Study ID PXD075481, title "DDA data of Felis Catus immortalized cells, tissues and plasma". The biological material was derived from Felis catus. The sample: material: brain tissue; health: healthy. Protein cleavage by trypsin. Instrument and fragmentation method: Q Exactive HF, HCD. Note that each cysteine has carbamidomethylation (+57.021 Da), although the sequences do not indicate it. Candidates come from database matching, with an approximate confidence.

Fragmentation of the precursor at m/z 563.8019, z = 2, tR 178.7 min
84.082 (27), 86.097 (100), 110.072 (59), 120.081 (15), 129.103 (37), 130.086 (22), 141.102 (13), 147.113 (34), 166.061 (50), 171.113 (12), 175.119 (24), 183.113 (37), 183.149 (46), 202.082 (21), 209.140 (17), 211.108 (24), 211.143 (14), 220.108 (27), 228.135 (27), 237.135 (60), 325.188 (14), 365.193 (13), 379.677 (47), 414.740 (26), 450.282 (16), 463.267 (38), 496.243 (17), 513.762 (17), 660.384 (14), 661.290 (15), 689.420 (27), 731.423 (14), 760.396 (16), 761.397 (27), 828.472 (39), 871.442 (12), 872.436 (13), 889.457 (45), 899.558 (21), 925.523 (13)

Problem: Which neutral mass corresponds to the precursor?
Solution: 1125.589 Da; that is (m/z − 1.00728) times 2.

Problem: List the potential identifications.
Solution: SNPPASVLWR, 99%

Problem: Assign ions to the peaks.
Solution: y1+ +R (175.119) | y5+ (660.384) | y6+ +A (731.423) | y7+ +P (828.472) | y7++ (414.740) | y8+ +P (925.523) | y8++ (463.267) | b2+ +SN (202.082) | imm(L/I) (86.097)

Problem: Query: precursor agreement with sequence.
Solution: Error in ppm: -3.4 (calculated m/z 563.8038).

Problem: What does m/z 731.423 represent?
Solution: The signal at m/z 731.423 is annotated y6+: the last 6 residues (ASVLWR), charge 1+.